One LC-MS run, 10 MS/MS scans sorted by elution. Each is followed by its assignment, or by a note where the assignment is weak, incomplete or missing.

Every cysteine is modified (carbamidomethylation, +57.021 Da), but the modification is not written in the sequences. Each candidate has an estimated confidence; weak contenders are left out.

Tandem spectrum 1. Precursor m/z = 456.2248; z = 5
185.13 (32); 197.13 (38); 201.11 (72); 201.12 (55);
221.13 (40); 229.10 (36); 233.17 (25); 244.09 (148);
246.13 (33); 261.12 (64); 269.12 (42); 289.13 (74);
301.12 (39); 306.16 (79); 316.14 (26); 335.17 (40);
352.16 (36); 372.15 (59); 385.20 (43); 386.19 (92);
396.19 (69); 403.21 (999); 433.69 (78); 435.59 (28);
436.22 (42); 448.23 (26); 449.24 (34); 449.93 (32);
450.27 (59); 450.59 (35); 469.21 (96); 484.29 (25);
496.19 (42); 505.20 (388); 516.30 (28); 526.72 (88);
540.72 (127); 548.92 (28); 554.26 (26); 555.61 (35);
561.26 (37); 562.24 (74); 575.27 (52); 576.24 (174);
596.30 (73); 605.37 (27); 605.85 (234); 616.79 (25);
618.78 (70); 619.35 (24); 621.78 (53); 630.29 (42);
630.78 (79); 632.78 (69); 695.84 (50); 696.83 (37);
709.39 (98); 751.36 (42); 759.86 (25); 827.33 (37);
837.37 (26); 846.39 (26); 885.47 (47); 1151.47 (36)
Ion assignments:
* 306.16 = y2+
* 403.21 = y3+
* 516.30 = y4+
* 885.47 = y8+
* 555.61 = y16+++
* 244.09 = b3+
* 372.15 = b4+
* 1151.47 = b12+
* 696.83 = b14++
* 289.13 = y2-NH3+
* 385.20 = y3-H2O+
* 386.19 = y3-NH3+
* 269.12 = int PGN
* 301.12 = int GDQ
Match: AGDQIQSGVDAAIKPGNTLPMR and a calcium ion in place of two protons (+37.947 Da), position not fixed by the fragments (confidence 0.40)

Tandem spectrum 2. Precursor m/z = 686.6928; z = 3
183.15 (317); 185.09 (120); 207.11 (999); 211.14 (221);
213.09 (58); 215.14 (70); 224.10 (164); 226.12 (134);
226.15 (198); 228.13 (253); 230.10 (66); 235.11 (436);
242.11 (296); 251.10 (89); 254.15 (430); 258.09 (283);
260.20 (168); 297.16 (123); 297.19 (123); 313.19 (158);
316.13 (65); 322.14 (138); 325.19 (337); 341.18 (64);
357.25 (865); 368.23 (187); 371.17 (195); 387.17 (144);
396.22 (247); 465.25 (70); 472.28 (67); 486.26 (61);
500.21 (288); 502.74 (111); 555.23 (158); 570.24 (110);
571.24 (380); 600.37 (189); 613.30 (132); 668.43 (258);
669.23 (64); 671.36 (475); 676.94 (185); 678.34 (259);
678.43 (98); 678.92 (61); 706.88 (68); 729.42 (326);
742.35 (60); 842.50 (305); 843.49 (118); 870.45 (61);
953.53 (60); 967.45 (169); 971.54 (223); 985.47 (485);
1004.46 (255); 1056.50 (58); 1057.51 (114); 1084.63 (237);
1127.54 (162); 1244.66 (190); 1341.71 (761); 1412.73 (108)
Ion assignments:
* 260.20 = y2+
* 357.25 = y3+
* 472.28 = y4+
* 600.37 = y5+
* 729.42 = y6+
* 842.50 = y7+
* 971.54 = y8+
* 1084.63 = y9+
* 1244.66 = y10+
* 1341.71 = y11+
* 671.36 = y11++
* 1412.73 = y12+
* 706.88 = y12++
* 235.11 = b2+
* 322.14 = b3+
* 953.53 = y8-H2O+
* 207.11 = a2+
* 183.15 = int PL-CO
* 185.09 = int SP
* 211.14 = int PL
* 213.09 = int DP
* 224.10 = int SPG-H2O
* 228.13 = int GVA
* 230.10 = int PC-CO
* 242.11 = int SPG
* 251.10 = int YS
* 254.15 = int PGV
* 258.09 = int PC
* 325.19 = int PGVA
* 341.18 = int KDP
* 371.17 = int PCL
* 396.22 = int PGVAA
* 486.26 = int IEKD
* 613.30 = int PCLEI
* 742.35 = int PCLEIE
Match: AYSPGVAAPCLEIEKDPLK (confidence 0.99)
Modifications: only the fixed ones
Calculated monoisotopic mass: 2057.0503 Da
Backbone bonds with an ion: 13 of 18
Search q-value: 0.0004

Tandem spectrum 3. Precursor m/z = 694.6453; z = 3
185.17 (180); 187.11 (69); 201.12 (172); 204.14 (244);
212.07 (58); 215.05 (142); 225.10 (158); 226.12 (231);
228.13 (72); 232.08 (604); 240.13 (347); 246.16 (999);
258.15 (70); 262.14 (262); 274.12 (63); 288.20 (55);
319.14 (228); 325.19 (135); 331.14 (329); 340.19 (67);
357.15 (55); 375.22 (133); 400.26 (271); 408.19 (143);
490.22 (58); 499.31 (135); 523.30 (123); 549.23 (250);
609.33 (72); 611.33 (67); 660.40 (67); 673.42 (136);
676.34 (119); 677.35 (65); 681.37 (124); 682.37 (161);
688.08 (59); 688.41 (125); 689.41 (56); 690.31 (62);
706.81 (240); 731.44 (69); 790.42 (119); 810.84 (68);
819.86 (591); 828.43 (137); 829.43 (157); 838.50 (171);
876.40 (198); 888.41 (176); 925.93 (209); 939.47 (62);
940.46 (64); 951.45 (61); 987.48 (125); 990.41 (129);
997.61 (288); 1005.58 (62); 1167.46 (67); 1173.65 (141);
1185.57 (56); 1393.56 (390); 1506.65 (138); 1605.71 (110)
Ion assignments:
* 246.16 = y2+
* 490.22 = y4+
* 690.31 = y6+
* 990.41 = y9+
* 819.86 = y15++
* 876.40 = y16++
* 925.93 = y17++
* 232.08 = b2+
* 331.14 = b3+
Match: ACVIPEGMVIGENAEEDAR + a sodium ion in place of a proton (+21.982 Da) (site open) (confidence 0.40)

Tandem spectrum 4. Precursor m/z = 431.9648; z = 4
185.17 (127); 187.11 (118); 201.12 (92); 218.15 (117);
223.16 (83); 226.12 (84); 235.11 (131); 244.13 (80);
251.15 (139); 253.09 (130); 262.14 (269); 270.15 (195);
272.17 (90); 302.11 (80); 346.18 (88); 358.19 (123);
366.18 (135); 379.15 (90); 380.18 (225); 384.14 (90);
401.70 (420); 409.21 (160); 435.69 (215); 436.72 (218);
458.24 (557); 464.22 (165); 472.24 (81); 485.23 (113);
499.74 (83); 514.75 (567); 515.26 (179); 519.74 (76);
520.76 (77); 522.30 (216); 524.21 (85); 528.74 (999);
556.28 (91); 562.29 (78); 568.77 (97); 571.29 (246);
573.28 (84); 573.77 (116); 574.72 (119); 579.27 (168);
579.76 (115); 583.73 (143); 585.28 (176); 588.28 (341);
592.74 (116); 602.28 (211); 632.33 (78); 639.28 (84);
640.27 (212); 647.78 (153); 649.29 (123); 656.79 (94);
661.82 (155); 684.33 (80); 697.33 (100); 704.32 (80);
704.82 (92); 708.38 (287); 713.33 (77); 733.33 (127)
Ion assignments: none made
Match: unknown

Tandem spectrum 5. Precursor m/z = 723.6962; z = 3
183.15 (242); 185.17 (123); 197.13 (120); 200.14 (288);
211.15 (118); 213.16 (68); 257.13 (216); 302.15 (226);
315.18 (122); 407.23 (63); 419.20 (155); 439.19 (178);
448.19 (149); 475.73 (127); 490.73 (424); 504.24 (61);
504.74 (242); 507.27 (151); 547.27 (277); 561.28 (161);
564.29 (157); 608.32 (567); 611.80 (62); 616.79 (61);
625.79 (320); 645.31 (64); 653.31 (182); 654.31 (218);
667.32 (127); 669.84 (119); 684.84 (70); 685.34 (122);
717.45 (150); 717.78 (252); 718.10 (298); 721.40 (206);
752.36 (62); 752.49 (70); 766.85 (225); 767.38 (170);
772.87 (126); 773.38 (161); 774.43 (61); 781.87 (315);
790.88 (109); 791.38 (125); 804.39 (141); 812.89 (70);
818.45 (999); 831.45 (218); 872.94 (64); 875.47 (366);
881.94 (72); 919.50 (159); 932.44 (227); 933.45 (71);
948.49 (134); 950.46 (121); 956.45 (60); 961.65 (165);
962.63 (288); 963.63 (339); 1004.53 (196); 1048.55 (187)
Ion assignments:
* 507.27 = y4+
* 608.32 = y5+
* 721.40 = y6+
* 818.45 = y7+
* 919.50 = y8+
* 1048.55 = y9+
* 302.15 = b3+
* 448.19 = b9++
* 504.74 = b10++
* 561.28 = b11++
* 625.79 = b12++
* 419.20 = y3-NH3+
* 439.19 = b9-H2O++
* 616.79 = b12-H2O++
* 667.32 = b13-H2O++
* 772.87 = b15-NH3++
* 773.38 = b15-NH3++ isotope
Match: GLMAKPDGSIIETPITANFR + a calcium ion in place of two protons (+37.947 Da) (site open) (confidence 0.40)

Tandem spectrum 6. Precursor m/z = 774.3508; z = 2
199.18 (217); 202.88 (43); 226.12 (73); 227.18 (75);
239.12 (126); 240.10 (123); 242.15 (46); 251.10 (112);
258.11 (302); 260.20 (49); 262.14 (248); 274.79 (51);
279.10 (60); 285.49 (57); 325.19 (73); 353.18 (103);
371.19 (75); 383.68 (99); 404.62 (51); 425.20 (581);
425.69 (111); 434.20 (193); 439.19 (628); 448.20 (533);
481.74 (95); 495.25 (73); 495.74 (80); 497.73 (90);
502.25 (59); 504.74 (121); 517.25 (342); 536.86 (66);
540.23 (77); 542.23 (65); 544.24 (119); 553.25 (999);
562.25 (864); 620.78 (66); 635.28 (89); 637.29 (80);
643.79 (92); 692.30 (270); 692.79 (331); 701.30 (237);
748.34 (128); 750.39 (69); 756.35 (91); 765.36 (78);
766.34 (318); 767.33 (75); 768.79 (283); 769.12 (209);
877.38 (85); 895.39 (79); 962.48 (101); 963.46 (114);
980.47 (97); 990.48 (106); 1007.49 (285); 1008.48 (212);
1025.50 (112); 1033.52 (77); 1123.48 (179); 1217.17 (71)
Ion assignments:
* 262.14 = y2+
* 425.20 = y3+
* 540.23 = y4+
* 258.11 = b2+
* 371.19 = b3+
* 895.39 = b7+
* 1008.48 = b8+
* 1123.48 = b9+
* 637.29 = y10-NH3++
* 701.30 = y11-NH3++
* 240.10 = b2-H2O+
* 353.18 = b3-H2O+
* 877.38 = b7-H2O+
* 990.48 = b8-H2O+
* 980.47 = a8+
* 765.36 = p-H2O++
Match: EQIIFPEIDYDK, carrying a calcium ion in place of two protons (+37.947 Da) at an undetermined site (confidence 0.90)

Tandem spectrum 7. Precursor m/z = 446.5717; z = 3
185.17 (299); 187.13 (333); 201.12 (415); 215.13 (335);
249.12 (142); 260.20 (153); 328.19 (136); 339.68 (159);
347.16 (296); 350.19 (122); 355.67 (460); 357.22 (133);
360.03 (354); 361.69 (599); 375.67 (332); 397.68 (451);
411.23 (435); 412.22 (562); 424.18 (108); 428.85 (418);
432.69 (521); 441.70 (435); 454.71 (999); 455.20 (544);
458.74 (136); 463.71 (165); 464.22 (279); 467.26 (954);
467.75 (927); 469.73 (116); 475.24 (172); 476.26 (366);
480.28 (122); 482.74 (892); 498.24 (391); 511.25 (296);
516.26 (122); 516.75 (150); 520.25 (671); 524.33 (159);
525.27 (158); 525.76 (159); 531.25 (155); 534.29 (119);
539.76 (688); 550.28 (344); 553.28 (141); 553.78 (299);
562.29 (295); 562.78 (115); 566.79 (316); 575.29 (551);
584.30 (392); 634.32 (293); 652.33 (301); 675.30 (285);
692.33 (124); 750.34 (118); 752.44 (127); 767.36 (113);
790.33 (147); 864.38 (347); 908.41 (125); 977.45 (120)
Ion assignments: none made
Match: unassigned

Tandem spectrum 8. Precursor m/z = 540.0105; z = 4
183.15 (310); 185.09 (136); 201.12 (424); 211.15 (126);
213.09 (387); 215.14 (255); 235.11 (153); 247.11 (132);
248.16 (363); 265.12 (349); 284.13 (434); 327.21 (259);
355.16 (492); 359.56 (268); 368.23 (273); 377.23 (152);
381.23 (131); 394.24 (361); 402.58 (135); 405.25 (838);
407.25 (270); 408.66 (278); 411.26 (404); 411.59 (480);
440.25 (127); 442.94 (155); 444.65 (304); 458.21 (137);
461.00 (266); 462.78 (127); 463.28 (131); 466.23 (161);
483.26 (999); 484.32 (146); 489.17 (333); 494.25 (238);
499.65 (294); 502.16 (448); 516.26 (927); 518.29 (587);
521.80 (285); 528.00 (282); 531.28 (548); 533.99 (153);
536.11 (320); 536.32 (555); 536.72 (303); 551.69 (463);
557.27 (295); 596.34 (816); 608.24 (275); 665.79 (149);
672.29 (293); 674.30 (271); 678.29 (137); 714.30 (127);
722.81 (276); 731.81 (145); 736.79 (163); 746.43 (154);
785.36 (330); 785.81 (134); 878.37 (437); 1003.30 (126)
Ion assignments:
* 248.16 = y2+
* 674.30 = y11++
* 731.81 = y12++
* 483.26 = b5+
* 596.34 = b6+
* 665.79 = y11-NH3++
* 722.81 = y12-H2O++
* 466.23 = b5-NH3+
Match: KPDAALVDFLCENADVITK with a calcium ion in place of two protons (+37.947 Da); the site is not settled (confidence 0.40)

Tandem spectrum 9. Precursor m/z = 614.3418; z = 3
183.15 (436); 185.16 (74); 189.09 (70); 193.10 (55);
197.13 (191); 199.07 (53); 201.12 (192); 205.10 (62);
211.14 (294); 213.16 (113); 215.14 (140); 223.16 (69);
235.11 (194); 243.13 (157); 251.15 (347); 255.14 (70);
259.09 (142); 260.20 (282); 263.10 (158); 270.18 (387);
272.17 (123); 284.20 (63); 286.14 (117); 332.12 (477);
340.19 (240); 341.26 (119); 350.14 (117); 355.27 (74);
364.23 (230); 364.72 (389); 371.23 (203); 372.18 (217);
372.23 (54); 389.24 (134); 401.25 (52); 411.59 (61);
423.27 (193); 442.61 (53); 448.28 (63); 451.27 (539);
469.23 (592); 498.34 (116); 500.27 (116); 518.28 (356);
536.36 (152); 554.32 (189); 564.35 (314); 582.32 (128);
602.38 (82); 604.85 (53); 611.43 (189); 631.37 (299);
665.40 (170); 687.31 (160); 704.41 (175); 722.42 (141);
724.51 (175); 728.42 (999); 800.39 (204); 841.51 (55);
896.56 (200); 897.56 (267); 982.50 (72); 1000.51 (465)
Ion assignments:
* 260.20 = y2+
* 389.24 = y3+
* 518.28 = y4+
* 631.37 = y5+
* 728.42 = y6+
* 364.72 = y6++
* 841.51 = y7+
* 201.12 = b2+
* 451.27 = b4+
* 564.35 = b5+
* 665.40 = b6+
* 722.42 = b7+
* 1000.51 = b9+
* 371.23 = y3-H2O+
* 500.27 = y4-H2O+
* 704.41 = b7-H2O+
* 982.50 = b9-H2O+
* 423.27 = a4+
* 536.36 = a5+
* 340.19 = int PLE
* 372.18 = int LEE
* 469.23 = int PLEE
Match: SLLHLTGYDLPLEELK (confidence 0.99)
Modifications: none
Calculated monoisotopic mass: 1839.9982 Da
Backbone bonds with an ion: 11 of 15
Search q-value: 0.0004

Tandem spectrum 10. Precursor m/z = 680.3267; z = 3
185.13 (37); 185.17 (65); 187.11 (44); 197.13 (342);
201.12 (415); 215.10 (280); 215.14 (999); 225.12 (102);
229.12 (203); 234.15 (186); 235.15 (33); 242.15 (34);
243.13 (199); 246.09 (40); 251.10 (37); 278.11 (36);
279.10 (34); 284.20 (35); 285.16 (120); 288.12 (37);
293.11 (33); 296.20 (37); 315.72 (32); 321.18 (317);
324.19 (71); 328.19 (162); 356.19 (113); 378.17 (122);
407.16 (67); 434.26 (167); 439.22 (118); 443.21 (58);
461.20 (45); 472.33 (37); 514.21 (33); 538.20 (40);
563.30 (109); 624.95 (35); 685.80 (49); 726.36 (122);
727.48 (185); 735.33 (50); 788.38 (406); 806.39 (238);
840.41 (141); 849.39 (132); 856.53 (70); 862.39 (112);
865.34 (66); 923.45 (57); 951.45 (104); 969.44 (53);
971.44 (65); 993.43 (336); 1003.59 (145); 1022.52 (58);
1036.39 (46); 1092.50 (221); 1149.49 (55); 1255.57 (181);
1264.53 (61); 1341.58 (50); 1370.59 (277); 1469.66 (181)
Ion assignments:
* 234.15 = y2+
* 321.18 = y3+
* 434.26 = y4+
* 563.30 = y5+
* 726.36 = y6+
* 840.41 = y7+
* 971.44 = y8+
* 1370.59 = y11+
* 685.80 = y11++
* 1469.66 = y12+
* 735.33 = y12++
* 849.39 = y14++
* 243.13 = b2+
* 806.39 = b7+
* 969.44 = b8+
* 225.12 = b2-H2O+
* 324.19 = b3-H2O+
* 439.22 = b4-H2O+
* 788.38 = b7-H2O+
* 951.45 = b8-H2O+
* 215.14 = a2+
* 187.11 = int VD-CO
* 201.12 = int IS
* 215.10 = int VD
* 229.12 = int DI
* 246.09 = int MN
* 278.11 = int NY
* 293.11 = int YE
* 328.19 = int IVD
* 407.16 = int NYE
* 538.20 = int MNYE
Match: EIVDIVDYVMNYEISSK and a sodium ion in place of a proton (+21.982 Da), position not fixed by the fragments (confidence 0.90)

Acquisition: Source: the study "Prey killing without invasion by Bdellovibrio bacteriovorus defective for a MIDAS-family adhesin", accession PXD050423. Proteomics of empty E. coli prey bdelloplasts left after predation by a Bdellovibrio bacteriovorus mutant lacking the MIDAS adhesin gene bd0875. The aim was to show that predator proteins secreted during failed invasion remain in the dead prey. A single enriched sample was analysed. The sample: organism: Escherichia coli prey with Bdellovibrio bacteriovorus predator; strain: B. bacteriovorus HD100 Δbd0875 on E. coli S17-1; material: empty bdelloplasts enriched by Percoll gradient; genotype: predator deletion of bd0875 (MIDAS adhesin). Proteins were proteolysed with trypsin. Acquired on Q Exactive with HCD.